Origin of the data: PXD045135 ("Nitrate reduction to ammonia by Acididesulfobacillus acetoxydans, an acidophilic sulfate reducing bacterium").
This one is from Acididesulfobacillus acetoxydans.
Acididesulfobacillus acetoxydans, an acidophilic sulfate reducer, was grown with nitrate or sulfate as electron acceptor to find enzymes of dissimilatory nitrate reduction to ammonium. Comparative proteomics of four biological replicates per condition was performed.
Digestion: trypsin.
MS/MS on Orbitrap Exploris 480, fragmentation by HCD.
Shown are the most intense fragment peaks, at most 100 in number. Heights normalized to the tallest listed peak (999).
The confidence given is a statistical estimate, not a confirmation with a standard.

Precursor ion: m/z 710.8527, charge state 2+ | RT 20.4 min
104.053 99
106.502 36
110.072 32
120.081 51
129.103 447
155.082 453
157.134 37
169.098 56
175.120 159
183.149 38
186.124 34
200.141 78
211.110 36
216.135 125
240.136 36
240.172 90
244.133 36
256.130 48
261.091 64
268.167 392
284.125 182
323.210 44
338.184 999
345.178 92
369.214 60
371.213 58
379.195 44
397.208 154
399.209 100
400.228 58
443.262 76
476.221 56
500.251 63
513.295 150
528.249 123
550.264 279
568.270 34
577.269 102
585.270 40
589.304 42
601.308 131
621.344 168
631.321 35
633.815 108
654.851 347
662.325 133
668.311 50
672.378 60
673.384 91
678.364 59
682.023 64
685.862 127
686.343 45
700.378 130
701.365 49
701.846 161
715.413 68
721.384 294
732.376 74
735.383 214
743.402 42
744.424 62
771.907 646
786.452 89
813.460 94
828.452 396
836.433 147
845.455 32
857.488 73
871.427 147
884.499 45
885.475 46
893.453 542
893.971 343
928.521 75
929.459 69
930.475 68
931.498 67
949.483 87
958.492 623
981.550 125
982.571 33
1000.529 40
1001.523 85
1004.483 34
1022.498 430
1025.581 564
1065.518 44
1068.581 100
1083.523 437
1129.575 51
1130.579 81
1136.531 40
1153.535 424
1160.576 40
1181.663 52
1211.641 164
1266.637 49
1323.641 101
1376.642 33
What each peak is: 175.120 is y(1), 338.184 is y(2), 550.264 is y(4), 678.364 is y(5), 735.383 is y(6), 836.433 is y(7), 893.453 is y(8), 1022.498 is y(9), 1153.535 is y(10), 577.269 is y(10)²⁺, 1266.637 is y(11), 633.815 is y(11)²⁺, 1323.641 is y(12), 662.325 is y(12)²⁺, 155.082 is b(2), 268.167 is b(3), 399.209 is b(4), 528.249 is b(5), 585.270 is b(6), 871.427 is b(9), 1083.523 is b(11), 1004.483 is y(9)-H2O, 568.270 is y(10)-H2O²⁺, 668.311 is b(7)-H2O, 1065.518 is b(11)-H2O, 240.172 is a(3), 371.213 is a(4), 701.846 is p-H2O²⁺, 186.124 is GK internal, 261.091 is ME internal, 104.053 is Imm-M
Proposed peptide: PGIMEGTGKPDYR
Probability: 99%
Mods: none | Monoisotopic mass: 1419.6816 Da | Error: +6.5 ppm | Backbone bonds with an ion: 11 of 12 | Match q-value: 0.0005 | Protein: Putative K(+)-stimulated pyrophosphate-energized sodium pump (hppA, A0A8S0VVN1) | Measured neutral mass: 1419.691 Da | Cleavage: one end was not made by the enzyme